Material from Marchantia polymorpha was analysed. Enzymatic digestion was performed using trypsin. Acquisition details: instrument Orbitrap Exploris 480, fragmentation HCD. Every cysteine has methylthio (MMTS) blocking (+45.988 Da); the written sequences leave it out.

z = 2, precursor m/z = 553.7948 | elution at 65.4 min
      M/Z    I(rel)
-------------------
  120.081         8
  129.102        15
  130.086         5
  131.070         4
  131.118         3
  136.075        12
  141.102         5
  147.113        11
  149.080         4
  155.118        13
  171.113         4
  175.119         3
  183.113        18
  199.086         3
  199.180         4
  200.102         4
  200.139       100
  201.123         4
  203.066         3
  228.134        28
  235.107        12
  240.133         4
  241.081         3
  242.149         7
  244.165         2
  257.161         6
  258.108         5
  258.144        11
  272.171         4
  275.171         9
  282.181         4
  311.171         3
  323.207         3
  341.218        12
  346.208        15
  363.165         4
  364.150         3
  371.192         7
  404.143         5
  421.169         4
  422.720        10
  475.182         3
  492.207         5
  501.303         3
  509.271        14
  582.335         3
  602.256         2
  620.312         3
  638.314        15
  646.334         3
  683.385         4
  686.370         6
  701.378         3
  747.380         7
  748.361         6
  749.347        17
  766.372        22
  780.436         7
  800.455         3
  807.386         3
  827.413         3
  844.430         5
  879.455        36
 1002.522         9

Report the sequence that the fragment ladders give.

The precursor m/z of 553.7948 at charge 2+ translates to a neutral mass of 1105.575 Da.

y ladder (C-terminus first), start = water + proton (19.018):
y1 147.113: +128.095 = K
y2 275.171: +128.058 = Q
y3 346.208: +71.037 = A
y4 509.271: +163.063 = Y
y5 638.314: +129.043 = E
y6 766.372: +128.058 = Q
y7 879.455: +113.083 = L/I
Final y -> MH+: 227.13 = a mass that would fit A + R, or L/I + N, or Q + V

For the b series, read from the N-terminus and start from a proton (1.007):
b2 228.134: +227.127 = a mass that would fit A + R, or L/I + N, or Q + V
b3 341.218: +113.084 = L/I

That gives {227.127}LQEYAQK; these steps do not settle the rest. L stands for leucine or isoleucine, which have the same mass.

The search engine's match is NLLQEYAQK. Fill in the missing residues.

227.127: NL, 227.127 by calculation
Its calculated mass is 1105.577 Da, and the precursor gives 1105.575.

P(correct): 99%
Peak annotations:
y1-H2O	129.102
y1-NH3	130.086
immonium Y	136.075
y1	147.113
AQ internal	200.102
a2	200.139
b2	228.134
YA internal	235.107
LQ internal	242.149
y2-H2O	257.161
QE internal	258.108
y2-NH3	258.144
y2	275.171
b3-H2O	323.207
b3	341.218
y3	346.208
YAQ internal	363.165
EYA internal	364.150
LQE internal	371.192
QEY internal	421.169
QEYA internal	492.207
y4	509.271
y5	638.314
y6-H2O	748.361
y6-NH3	749.347
y6	766.372
y7	879.455